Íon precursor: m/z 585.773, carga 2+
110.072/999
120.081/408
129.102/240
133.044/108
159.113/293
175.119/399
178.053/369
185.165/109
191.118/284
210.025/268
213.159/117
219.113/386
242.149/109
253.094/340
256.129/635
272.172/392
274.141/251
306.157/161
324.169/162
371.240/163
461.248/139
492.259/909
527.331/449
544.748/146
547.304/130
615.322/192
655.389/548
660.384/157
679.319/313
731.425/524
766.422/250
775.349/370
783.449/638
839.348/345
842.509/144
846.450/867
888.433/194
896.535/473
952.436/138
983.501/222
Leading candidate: FALC[+57.0215]AM[+15.9949]TQGR
Assignment confidence: 0.99
Other possibilities: nothing close
Elemental formula: C48H79N15O15S2
Monoisotopic mass: 1169.5321 Da
Explained intensity: 25%
Backbone bonds with an ion: 5 of 9
Measured neutral mass: 1169.531 Da
Identified fragments:
120.081 → imm. F
133.044 → imm. C(cam)
175.119 → y1
191.118 → a2
219.113 → b2
461.248 → y4
615.322 → y6-CH4SO
679.319 → y6
775.349 → y7-CH4SO
839.348 → y7
888.433 → y8-CH4SO
952.436 → y8
Probably co-isolated: SSVIQQGVVPR/2 at m/z 585.34, with y2 272.172, b3 274.141, y3 371.240, y5 527.331, y6 655.389, y7 783.449, y8 896.535

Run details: Protease: trypsin. Fragment spectra were generated by HCD and measured on Q Exactive.